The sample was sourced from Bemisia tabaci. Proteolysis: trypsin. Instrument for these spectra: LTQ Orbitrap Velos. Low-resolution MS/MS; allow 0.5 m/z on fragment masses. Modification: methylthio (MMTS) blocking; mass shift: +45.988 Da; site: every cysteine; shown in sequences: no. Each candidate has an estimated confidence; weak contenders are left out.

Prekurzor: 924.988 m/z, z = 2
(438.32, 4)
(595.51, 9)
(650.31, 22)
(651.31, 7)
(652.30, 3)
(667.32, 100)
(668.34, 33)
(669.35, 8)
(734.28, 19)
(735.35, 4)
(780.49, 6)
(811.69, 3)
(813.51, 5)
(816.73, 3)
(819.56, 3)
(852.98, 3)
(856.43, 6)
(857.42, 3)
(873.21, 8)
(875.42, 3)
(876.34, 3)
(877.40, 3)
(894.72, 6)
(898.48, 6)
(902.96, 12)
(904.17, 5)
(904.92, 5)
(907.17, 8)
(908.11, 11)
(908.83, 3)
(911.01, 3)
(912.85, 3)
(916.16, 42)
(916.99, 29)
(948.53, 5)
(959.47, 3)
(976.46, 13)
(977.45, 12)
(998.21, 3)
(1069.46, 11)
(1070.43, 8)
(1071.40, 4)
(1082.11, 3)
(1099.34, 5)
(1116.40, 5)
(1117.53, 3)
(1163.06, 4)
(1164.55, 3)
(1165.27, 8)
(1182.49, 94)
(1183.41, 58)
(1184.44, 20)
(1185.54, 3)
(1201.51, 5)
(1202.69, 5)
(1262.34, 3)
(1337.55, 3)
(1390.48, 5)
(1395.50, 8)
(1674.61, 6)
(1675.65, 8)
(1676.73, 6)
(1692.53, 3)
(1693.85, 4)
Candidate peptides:
1) RGLQPDIPVPQTWGER - 99%
Mods: none; Formula: C82H129N25O24; Monoisotopic mass: 1847.9642 Da; Matched intensity: 60%; Bonds covered: 4 of 15; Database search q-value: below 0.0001; Protein match: Flightin (BEMITA_LOCUS2896, A0A9P0A3G7); Precursor neutral mass: 1847.961 Da; Order not shown by the fragments: R1-D6, P8-V9, P10-Q11, T12-R16
Peak labels: [(438.32, "b_4-NH3+"), (650.31, "b_6-NH3+"), (651.31, "b_6-NH3+ 13C"), (667.32, "b_6+"), (668.34, "b_6+ 13C"), (780.49, "b_7+"), (856.43, "y_7-NH3+"), (857.42, "y_7-NH3+ 13C"), (873.21, "y_7+"), (916.16, "parent-H2O++"), (948.53, "a_9+"), (959.47, "b_9-NH3+"), (976.46, "b_9+"), (1069.46, "y_9+"), (1070.43, "y_9+ 13C"), (1164.55, "y_10-H2O+"), (1182.49, "y_10+"), (1183.41, "y_10+ 13C"), (1201.51, "b_11+")]